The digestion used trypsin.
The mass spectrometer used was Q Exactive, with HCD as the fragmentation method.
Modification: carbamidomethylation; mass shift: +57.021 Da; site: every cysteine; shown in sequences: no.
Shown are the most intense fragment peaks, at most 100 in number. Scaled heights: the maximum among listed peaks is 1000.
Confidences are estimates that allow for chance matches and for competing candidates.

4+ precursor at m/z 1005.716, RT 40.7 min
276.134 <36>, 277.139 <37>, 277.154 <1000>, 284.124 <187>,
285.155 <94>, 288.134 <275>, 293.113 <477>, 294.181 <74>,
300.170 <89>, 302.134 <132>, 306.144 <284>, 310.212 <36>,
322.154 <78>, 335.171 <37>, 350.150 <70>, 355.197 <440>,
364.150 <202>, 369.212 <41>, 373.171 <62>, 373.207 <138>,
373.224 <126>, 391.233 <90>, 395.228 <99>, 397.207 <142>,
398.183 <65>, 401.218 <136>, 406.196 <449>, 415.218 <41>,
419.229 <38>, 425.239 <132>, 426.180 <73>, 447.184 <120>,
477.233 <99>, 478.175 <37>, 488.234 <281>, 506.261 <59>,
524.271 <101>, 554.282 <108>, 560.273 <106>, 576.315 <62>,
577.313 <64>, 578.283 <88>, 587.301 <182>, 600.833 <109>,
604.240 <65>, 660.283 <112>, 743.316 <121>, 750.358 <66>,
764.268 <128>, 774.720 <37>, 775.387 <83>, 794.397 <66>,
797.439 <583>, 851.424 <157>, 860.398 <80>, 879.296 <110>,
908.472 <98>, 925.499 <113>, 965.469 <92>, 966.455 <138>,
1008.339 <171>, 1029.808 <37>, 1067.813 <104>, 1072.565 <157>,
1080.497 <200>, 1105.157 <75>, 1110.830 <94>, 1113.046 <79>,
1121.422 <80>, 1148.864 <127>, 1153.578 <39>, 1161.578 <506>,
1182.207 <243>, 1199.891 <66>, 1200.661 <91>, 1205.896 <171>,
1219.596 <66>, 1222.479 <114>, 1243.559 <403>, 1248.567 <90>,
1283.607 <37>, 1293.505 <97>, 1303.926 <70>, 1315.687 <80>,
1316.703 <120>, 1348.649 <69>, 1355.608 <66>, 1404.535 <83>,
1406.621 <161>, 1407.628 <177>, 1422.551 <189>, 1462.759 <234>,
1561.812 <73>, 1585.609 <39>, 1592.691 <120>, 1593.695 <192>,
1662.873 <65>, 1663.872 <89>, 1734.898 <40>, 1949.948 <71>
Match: IYEATLEDCCAKEDPPACYATVFDKFQPLVDEPK
Estimated confidence: tentative
Not ruled out: LYEATLEDCCAKEDPPACYATVFDKFQPLVDEPK (tentative)
Precursor neutral mass: 4018.835 Da
Ion assignments under the best match:
b2+: 277.154
y7+: 797.439
y20++: 1161.578
b3+: 406.196
y3-H2O+: 355.197
y4+: 488.234
y12+: 1462.759
YEA internal: 364.150
EAT-H2O internal: 284.124
y5+: 587.301
y9+: 1072.565
y3+: 373.207
PLVD internal: 425.239
EAT internal: 302.134
y8+: 925.499
PPACYA internal: 660.283
y10++: 600.833
PLVDE internal: 554.282
b5-H2O+: 560.273
b4+: 477.233
y8-NH3+: 908.472
y10+: 1200.661
y32+++: 1248.567
y14+ isotope: 1663.872
b5+: 578.283
y11+: 1315.687
y19++: 1113.046
PPAC internal: 426.180
y13+: 1561.812
y14+: 1662.873
KED internal: 373.171
EATL internal: 415.218
ATVF internal: 419.229
y20+++: 774.720
y22++: 1283.607
PLV internal: 310.212